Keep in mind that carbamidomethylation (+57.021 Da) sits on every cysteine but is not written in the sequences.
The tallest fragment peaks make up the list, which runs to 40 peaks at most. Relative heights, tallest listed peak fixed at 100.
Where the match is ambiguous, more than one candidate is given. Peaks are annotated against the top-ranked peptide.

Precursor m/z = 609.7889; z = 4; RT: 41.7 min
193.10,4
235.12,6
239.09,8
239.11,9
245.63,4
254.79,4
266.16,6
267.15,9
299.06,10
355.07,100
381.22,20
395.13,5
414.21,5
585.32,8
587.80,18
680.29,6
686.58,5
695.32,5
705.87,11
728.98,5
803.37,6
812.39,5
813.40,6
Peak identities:
ion	m/z
y3	381.22
y5	585.32
y7	813.40
b11(2+)	695.32
b13(2+)	812.39
b13-H2O(2+)	803.37
a2	267.15
Suggested sequence: FFTHEPQDIHHFSPMGFPHK (0.60)

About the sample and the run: The sample was prepared from Rattus norvegicus. Sample conditions: treatment: vehicle (DMSO); dose: 0 µM (1% DMSO); time: 24 h. Enzymatic digestion was performed using trypsin. The mass spectrometer was Q Exactive.